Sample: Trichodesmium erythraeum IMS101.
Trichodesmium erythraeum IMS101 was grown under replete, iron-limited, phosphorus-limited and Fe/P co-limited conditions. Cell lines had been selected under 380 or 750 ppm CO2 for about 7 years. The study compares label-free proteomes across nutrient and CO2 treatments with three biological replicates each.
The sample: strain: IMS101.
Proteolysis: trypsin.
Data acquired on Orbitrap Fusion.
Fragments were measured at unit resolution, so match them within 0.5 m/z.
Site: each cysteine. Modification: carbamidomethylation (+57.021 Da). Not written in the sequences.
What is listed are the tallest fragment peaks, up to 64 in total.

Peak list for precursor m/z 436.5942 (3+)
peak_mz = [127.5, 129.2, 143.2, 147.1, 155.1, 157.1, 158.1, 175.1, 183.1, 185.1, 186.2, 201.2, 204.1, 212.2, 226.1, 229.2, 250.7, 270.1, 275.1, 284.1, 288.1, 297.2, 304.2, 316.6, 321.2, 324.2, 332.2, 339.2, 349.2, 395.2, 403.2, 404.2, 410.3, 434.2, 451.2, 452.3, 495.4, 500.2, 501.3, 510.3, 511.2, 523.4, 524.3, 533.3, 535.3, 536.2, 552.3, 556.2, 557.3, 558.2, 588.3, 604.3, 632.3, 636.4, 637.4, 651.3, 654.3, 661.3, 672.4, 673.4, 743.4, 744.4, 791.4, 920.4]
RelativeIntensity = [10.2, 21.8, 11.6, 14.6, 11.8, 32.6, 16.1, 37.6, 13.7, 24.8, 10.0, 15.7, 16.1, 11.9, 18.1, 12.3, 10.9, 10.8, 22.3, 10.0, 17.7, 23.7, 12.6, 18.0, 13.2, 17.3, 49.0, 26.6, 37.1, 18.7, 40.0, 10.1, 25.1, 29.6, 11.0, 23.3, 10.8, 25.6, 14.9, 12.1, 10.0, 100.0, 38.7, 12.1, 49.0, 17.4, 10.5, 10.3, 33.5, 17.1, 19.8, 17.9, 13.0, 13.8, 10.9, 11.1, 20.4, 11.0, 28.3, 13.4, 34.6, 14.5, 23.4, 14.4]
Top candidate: KPIIAIDGPAGAGK
How sure: 99%
Next best: -
Mods: none
Mass error: -0.1 ppm
Cleavages seen: 12 of 13
Source protein: Bifunctional pantoate ligase/cytidylate kinase (panC/cmk, Q110U9)
Location: 299-312
Species: Trichodesmium erythraeum
Order not shown by the fragments: K1-P2
Fragment assignments: 147.1 [y1 +K], 204.1 [y2 +G], 275.1 [y3 +A], 332.2 [y4 +G], 403.2 [y5 +A], 500.2 [y6 +P], 250.7 [y6++], 557.3 [y7 +G], 672.4 [y8 +D], 226.1 [b2 +KP], 339.2 [b3 +I], 452.3 [b4 +I], 523.4 [b5 +A], 636.4 [b6 +I], 321.2 [b3-H2O], 495.4 [a5], 404.2 [y5 isotope], 524.3 [b5 isotope], 673.4 [y8 isotope]